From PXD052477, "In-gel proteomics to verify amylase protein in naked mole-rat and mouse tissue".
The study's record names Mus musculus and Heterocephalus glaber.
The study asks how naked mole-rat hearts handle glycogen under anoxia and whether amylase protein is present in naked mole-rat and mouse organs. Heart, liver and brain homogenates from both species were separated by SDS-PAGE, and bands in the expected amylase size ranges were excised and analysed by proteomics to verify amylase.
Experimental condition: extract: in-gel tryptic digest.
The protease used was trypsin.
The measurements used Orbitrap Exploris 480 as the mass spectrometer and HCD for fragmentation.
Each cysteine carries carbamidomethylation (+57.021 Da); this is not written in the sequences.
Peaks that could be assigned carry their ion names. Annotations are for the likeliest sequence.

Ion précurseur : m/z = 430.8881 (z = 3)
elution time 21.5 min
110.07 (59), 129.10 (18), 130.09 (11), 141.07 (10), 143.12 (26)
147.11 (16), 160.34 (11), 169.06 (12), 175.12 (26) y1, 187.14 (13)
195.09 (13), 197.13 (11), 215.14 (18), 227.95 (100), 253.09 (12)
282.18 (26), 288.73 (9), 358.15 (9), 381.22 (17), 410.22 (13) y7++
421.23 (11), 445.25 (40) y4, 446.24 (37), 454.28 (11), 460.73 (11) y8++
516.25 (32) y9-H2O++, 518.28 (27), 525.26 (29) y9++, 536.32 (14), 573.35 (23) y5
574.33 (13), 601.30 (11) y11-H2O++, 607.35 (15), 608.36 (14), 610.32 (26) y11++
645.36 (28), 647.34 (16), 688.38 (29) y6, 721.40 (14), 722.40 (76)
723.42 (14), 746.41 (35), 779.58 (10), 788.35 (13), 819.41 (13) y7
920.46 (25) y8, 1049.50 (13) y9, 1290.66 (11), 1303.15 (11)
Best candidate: AGLETMDKAAQR (very high)
Modifications: none
Elemental formula: C52H91N17O19S
Monoisotopic mass: 1289.6398 Da
Residues the ladder does not order: G2-L3, A9-Q11